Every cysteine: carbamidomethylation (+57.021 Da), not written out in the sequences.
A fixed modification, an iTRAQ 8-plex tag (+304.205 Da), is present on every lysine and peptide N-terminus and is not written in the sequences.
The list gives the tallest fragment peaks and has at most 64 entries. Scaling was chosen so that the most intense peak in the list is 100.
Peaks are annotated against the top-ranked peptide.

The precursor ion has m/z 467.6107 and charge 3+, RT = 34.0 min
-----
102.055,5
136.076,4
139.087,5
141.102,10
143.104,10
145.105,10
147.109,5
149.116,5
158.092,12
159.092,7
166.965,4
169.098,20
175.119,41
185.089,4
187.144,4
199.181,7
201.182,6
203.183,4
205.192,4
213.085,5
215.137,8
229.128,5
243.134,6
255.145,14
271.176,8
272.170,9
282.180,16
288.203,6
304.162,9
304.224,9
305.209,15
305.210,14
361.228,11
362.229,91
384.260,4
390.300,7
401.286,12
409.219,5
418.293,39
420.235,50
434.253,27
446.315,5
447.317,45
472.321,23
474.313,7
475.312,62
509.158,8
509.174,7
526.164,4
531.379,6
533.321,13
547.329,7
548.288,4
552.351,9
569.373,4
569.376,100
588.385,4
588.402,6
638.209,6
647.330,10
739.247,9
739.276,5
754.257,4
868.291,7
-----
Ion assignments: 175.119 [y1+ +R], 288.203 [y2+ +I], 401.286 [y3+ +L], 472.321 [y4+ +A], 569.376 [y5+ +P], 362.229 [b1+ +G], 475.312 [b2+ +L], 588.402 [b3+ +I], 158.092 [y1-NH3+], 271.176 [y2-NH3+], 384.260 [y3-NH3+], 552.351 [y5-NH3+], 447.317 [a2+], 141.102 [PA-CO internal], 169.098 [PA internal], 213.085 [DP internal], 215.137 [IE-CO internal], 243.134 [IE internal], 282.180 [PAL internal], 102.055 [Imm-E], 305.210 [cleaved tag]
Possible identities:
* GLIEDPALIR (0.99)
PTMs: only the fixed ones | Precursor mass error: -17.0 ppm | Protein match: NADH dehydrogenase [ubiquinone] 1 beta subcomplex subunit 4 (NDUFB4, A0ABI7YHT9) | Organism: Felis catus | Observed mass: 1399.810 Da | Order taken from the database: E4-D5

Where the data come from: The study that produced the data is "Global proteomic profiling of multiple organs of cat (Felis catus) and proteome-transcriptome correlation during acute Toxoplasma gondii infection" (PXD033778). Sample species: Felis catus. Experimental condition: time: 7 days post-infection. The proteins had been digested by trypsin. The instrument used was TripleTOF 5600.